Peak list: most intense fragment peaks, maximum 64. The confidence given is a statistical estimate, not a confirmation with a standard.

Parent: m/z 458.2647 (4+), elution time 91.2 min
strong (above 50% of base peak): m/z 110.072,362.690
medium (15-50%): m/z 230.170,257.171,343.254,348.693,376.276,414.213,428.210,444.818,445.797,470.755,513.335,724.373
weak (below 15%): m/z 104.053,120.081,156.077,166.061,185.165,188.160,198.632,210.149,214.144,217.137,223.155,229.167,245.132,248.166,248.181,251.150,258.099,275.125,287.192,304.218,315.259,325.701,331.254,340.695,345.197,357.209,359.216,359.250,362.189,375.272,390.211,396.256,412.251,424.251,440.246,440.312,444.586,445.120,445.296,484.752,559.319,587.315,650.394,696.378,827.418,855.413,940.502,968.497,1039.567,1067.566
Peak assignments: imm H = 110.07, b4(2+) = 362.69, y1 = 376.28, whole tag = 230.17, y2 = 513.34, b5(2+) = 428.21, y2(2+) = 257.17, b4 = 724.37, a3 = 559.32, b6(2+) = 484.75, imm F = 120.08, MI-28 internal = 217.14, b5 = 855.41, b2 = 440.25, y3(2+) = 325.70, a4 = 696.38, b6 = 968.50, imm M = 104.05, MI internal = 245.13, a5 = 827.42, HH internal = 275.13, b3 = 587.32, y3 = 650.39, b1 = 287.19, a6 = 940.50, b7 = 1067.57, IH-28 internal = 223.16, a2 = 412.25, IH internal = 251.15, y1-17 = 359.25, a7 = 1039.57
Top candidate: (+229.16)-GH(+15.99)FHMIVIHHK(+229.16)
How sure: 0.95
Competing matches: (+229.16)-GHFH(+15.99)MIVIHHK(+229.16), 0.05
Positional isomers that this scan does not fully resolve.
Chemical formula: C79[13C]8H134N22[15N]2O17S; Precursor error: +0.5 ppm; Backbone bonds with an ion: 10 of 10; From protein: Semenogelin-2 (SEMG2, Q02383); Location: 121-131

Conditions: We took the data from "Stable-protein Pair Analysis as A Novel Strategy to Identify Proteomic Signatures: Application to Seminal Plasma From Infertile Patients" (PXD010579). The material is from Homo sapiens. Experimental condition: material: seminal plasma. Peptides were produced with trypsin as the protease. The instrument was LTQ Orbitrap Velos, and the fragmentation method was HCD.